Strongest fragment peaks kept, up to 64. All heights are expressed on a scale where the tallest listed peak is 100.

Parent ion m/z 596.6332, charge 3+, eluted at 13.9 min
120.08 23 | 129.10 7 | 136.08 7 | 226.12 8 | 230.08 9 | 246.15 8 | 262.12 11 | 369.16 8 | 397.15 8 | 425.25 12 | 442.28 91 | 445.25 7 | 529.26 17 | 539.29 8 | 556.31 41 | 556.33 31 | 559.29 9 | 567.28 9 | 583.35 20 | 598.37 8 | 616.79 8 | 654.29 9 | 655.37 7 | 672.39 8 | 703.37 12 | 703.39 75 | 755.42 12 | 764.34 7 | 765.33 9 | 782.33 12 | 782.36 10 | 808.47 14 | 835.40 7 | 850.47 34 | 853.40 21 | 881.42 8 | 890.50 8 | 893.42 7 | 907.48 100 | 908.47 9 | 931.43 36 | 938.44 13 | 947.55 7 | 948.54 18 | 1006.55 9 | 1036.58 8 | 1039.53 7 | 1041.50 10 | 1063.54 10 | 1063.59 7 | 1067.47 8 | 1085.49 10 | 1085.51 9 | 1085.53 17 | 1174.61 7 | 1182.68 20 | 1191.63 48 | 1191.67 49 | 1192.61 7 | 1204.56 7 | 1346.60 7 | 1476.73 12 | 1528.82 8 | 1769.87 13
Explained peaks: {"120.08": "immonium F", "246.15": "y(2)", "397.15": "b(4)", "425.25": "y(4)-NH3", "442.28": "y(4)", "539.29": "y(5)-NH3", "556.31": "y(5)", "559.29": "y(10)-NH3(2+)", "616.79": "b(11)(2+)", "654.29": "b(6)", "703.39": "y(6)", "764.34": "b(7)-H2O", "765.33": "b(7)-NH3", "782.33": "b(7)", "850.47": "y(7)", "881.42": "b(8)", "907.48": "y(8)", "938.44": "b(9)", "1006.55": "y(9)", "1067.47": "b(10)-H2O", "1085.51": "b(10)", "1346.60": "b(12)", "1528.82": "y(13)"}
Ranked matches:
1. DGSHKEQVGFFNPVAR | near certain, 99%
Mods: none | Molecular formula: C79H118N24O24 | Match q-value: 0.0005

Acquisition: Proteins were digested with trypsin. Tandem mass spectra were obtained on Q Exactive HF.